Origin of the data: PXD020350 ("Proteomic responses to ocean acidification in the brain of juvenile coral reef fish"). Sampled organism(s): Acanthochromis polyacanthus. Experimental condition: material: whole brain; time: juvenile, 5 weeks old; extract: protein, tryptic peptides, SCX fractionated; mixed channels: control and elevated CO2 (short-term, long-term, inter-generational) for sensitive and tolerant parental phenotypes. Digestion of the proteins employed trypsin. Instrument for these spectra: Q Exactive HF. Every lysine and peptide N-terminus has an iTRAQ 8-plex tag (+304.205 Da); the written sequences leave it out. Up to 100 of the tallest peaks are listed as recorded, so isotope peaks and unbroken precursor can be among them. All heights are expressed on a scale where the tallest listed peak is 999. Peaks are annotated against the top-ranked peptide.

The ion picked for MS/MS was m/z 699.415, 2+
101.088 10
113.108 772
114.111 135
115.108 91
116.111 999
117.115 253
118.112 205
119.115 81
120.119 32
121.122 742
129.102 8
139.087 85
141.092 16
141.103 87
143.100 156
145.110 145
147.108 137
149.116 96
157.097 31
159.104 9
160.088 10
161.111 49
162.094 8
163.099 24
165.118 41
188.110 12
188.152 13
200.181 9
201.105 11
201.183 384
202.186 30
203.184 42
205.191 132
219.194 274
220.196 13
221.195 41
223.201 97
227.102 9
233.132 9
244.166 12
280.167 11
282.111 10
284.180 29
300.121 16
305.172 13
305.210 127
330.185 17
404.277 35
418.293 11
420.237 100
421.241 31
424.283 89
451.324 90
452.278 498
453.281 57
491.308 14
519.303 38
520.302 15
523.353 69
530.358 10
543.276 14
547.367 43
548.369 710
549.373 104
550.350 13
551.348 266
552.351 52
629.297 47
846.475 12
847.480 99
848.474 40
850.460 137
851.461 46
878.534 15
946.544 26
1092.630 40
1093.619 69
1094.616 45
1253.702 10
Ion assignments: y2 +PK at 548.369; y5 +PSD at 847.480; y6 +V at 946.544; b1 +F at 452.278; b2 +V at 551.348; b5 +PSD at 850.460; y2-H2O at 530.358; a1 at 424.283; a2 at 523.353; PSD internal at 300.121; tag ion at 305.210; tag reporter at 113.108; tag reporter at 114.111; tag reporter at 115.108; tag reporter at 116.111; tag reporter at 117.115; tag reporter at 118.112; tag reporter at 119.115; tag reporter at 120.119; tag reporter at 121.122; b1 M+1 at 453.281; y2 M+1 at 549.373; b2 M+1 at 552.351; b5 M+1 at 851.461
Proposed sequence: FVPSDPK
Certainty: probable
Alternatives: -
PTMs: only the fixed ones | Monoisotopic mass: 1396.8176 Da | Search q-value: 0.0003